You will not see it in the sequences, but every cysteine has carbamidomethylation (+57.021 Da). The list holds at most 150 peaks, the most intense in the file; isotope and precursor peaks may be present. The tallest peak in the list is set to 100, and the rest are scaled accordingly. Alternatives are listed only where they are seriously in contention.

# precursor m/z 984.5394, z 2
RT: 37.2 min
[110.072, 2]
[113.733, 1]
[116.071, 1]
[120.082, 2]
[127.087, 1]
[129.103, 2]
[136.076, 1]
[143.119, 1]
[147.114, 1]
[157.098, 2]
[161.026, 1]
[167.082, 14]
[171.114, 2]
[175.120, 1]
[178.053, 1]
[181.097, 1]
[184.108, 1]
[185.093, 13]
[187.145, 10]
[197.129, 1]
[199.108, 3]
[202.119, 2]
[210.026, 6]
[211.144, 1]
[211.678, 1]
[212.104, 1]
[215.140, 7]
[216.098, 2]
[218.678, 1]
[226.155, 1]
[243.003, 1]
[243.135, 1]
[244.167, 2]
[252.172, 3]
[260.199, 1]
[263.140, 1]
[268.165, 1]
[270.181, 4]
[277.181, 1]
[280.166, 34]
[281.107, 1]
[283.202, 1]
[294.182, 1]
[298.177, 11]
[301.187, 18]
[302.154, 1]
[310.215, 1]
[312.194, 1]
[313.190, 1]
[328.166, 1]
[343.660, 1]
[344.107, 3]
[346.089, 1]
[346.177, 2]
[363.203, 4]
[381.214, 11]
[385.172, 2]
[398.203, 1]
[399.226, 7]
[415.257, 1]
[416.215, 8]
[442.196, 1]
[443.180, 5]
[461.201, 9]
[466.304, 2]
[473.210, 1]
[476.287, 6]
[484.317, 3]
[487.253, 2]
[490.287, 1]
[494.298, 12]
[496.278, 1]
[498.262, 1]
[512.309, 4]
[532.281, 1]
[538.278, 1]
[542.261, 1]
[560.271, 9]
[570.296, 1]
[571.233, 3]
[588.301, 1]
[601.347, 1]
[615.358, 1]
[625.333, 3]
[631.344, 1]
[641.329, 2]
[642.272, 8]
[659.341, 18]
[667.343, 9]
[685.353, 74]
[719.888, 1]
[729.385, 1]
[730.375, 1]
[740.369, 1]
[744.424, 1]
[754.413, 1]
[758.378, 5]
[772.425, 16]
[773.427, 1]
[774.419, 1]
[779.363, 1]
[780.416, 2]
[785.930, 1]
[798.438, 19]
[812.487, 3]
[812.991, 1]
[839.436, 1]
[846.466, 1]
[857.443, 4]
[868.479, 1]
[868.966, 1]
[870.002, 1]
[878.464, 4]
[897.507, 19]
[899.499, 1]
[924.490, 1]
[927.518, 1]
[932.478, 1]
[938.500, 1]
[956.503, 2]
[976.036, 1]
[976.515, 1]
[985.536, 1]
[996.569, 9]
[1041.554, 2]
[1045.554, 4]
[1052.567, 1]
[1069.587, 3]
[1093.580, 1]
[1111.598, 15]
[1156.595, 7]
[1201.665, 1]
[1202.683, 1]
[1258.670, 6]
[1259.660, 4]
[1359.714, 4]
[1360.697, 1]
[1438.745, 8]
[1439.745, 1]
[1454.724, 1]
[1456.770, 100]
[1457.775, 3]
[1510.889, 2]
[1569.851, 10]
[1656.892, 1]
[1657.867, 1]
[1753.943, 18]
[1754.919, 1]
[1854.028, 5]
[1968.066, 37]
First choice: TLPSLPTFDVVIPTAN[Deamidated]GPK (near certain)
PTMs: deamidation on N16; Molecular formula: C91H146N20O28; Theoretical neutral mass: 1967.0615 Da; Precursor error: +1.4 ppm; Matched intensity: 76%; Backbone bonds with an ion: 17 of 18; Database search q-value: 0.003; Species: Acanthamoeba castellanii; Precursor neutral mass: 1967.064 Da; Order not fixed by the main ion series: T1-L2
Assigned peaks: y1+ +K = 147.114; y2+ +P = 244.167; y3+ +G = 301.187; y4+ +N[Deamidated] = 416.215; y5+ +A = 487.253; y6+ +T = 588.301; y7+ +P = 685.353; y8+ +I = 798.438; y9+ +V = 897.507; y10+ +V = 996.569; y11+ +D = 1111.598; y12+ +F = 1258.670; y13+ +T = 1359.714; y14+ +P = 1456.770; y15+ +L = 1569.851; y16+ +S = 1656.892; y17+ +P = 1753.943; b2+ +TL = 215.140; b3+ +P = 312.194; b4+ +S = 399.226; b5+ +L = 512.309; y1-H2O+ = 129.103; y2-H2O+ = 226.155; y4-H2O+ = 398.203; y7-H2O+ = 667.343; y14-H2O++ = 719.888; y17-NH3++ = 868.966; b2-H2O+ = 197.129; b3-H2O+ = 294.182; b4-H2O+ = 381.214; b5-H2O+ = 494.298; a2+ = 187.145; a5+ = 484.317; parent-NH3++ = 976.036; parent+ = 1968.066; int PS-CO = 157.098; int PS-H2O = 167.082; int PT-CO = 171.114; int PT-H2O = 181.097; int PS = 185.093; int PT = 199.108; int LP = 211.144; int LPS-H2O = 280.166; int LPS = 298.177; int VIP = 310.215; int PTF-H2O = 328.166; int PTF = 346.177; int PTAN[Deamidated] = 385.172; int PTAN[Deamidated]G = 442.196; int PTFD = 461.201; int PSLPT = 496.278; int PTFDV = 560.271; int PTFDVV = 659.341; imm(F) = 120.082; y14+ iso1 = 1457.775

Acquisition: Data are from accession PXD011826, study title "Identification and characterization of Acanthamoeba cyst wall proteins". Origin (species): Acanthamoeba castellanii str. Neff. Conditions of this sample: strain: Neff; material: purified mature cyst walls. Digested with trypsin.